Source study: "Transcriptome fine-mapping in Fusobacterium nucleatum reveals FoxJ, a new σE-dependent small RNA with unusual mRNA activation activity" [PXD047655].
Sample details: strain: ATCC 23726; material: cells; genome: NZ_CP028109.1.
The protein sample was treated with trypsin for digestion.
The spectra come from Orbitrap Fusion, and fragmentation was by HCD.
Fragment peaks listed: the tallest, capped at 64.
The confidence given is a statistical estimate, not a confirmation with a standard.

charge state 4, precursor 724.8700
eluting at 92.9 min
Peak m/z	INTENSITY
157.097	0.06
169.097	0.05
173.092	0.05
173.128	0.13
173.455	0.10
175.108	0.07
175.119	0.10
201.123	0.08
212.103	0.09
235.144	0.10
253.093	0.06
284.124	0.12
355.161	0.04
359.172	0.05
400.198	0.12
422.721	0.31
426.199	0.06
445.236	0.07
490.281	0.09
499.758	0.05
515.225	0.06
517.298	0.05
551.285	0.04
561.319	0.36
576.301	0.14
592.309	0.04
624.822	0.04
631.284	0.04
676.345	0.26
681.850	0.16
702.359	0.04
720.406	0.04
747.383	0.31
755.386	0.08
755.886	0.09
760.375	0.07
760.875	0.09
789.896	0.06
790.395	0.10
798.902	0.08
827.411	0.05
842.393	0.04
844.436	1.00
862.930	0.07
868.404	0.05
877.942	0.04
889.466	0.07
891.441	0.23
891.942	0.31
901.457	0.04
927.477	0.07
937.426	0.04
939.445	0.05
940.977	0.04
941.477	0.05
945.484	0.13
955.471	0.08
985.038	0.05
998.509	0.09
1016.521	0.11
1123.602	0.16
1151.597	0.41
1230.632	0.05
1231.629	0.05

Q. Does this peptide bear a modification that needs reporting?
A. No, nothing to report.

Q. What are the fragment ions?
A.
175.119,y1 +R
490.281,y4 +ALM
561.319,y5 +A
676.345,y6 +D
747.383,y7 +A
844.436,y8 +P
422.721,y8^2
945.484,y9 +T
1016.521,y10 +A
400.198,b3 +YVH
515.225,b4 +D
842.393,b7 +NGR
955.471,b8 +L
1151.597,b10 +PV
576.301,b10^2
681.850,b12^2 +PN
755.386,b13^2 +F
798.902,b14^2 +S
862.930,b16^2 +AG
891.441,b17^2 +G
940.977,b18^2 +V
827.411,y8-NH3
927.477,y9-H2O
998.509,y10-H2O
499.758,y10-H2O^2
1230.632,b11-H2O
1231.629,b11-NH3
789.896,b14-H2O^2
235.144,a2
1123.602,a10
157.097,internal-GV
169.097,internal-PA
173.092,internal-AT
212.103,internal-PN
253.093,internal-HD
284.124,internal-PAD
355.161,internal-PADA
359.172,internal-PNF
426.199,internal-PADAA
755.886,b13^2 isotope
790.395,b14-H2O^2 isotope
891.942,b17^2 isotope
941.477,b18^2 isotope

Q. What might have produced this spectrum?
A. YVHDNGRLPVPNFSAGGVATPADAALMR (high)